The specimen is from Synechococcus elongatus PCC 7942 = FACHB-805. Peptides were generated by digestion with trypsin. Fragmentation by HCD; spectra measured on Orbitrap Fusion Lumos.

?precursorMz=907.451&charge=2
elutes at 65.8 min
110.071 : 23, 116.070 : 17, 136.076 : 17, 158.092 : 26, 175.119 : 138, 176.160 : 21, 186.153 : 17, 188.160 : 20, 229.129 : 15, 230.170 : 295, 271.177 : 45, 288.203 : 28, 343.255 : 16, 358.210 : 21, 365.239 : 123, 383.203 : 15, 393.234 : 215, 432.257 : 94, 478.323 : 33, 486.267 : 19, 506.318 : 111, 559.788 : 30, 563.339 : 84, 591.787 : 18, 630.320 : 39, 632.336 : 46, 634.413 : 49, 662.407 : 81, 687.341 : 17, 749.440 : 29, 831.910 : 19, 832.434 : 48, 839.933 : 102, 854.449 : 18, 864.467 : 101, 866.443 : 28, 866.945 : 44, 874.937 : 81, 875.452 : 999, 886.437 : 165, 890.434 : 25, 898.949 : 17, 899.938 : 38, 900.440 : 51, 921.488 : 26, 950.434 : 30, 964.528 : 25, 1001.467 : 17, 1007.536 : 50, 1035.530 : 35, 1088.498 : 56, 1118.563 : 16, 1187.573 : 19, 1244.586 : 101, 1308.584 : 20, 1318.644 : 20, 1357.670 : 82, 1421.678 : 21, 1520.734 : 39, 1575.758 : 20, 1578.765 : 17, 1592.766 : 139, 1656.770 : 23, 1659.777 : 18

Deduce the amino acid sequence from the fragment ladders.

With a charge of 2+, the precursor at m/z 907.451 amounts to 1812.887 Da as a neutral molecule.

In the y series, reading runs from the C-terminus and begins at water plus a proton (19.018):
y1 175.119: +156.101 = R
y2 288.203: +113.084 = L/I
y4 432.257: +144.054 = a gap that could be G + S
y6 632.336: +200.079 = a gap that could be A + E
y ion 950.434: +318.098 = a stretch that the mass alone does not identify
y ion 1308.584: +358.150 = a stretch that the mass alone does not identify
y ion 1421.678: +113.094 = L/I
Subtract the last y ion from the whole peptide (MH+): 392.22 = Y with the terminal +229.16

b series, N-terminal residue first, counted from a proton (1.007):
b1 393.234: +392.227 = Y with the terminal +229.16
b2 506.318: +113.084 = L/I
b3 563.339: +57.021 = G
b4 662.407: +99.068 = V
b5 749.440: +87.033 = S
b6 864.467: +115.027 = D
b7 921.488: +57.021 = G
b8 1035.530: +114.042 = N

Between the cleavages of b 1035.530 and y 632.336, by the precursor mass: 147.04 = M(+15.99)

Together the steps give [TMT6plex]-YLGVSDGNM[Oxidation][gap 200.079][gap 144.054]LR, with each open stretch written as its mass. Mass does not tell L from I, so L stands for either.

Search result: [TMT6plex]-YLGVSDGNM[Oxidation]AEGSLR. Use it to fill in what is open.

Gap 200.079 -> AE (200.080)
Gap 144.054 -> GS (144.053)
Total: 1812.888 Da calculated, 1812.887 Da from the precursor.

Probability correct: 99%
Peaks accounted for:
y1 175.119
y2 288.203
y4 432.257
y6 632.336
y9 950.434
y13 1308.584
y14 1421.678
b1 393.234
b2 506.318
b3 563.339
b4 662.407
b5 749.440
b6 864.467
b7 921.488
b8 1035.530
y1-NH3 158.092
y2-NH3 271.177
y3-NH3 358.210
y9-CH4SO 886.437
y10-CH4SO 1001.467
y11-CH4SO 1088.498
y12-CH4SO 1187.573
y13-CH4SO 1244.586
y14-CH4SO 1357.670
b9-CH4SO 1118.563
b11-CH4SO 1318.644
a1 365.239
a2 478.323
a4 634.413
a8 1007.536
parent-CH4SO++ 875.452
Imm-Y 136.076
tag ion 230.170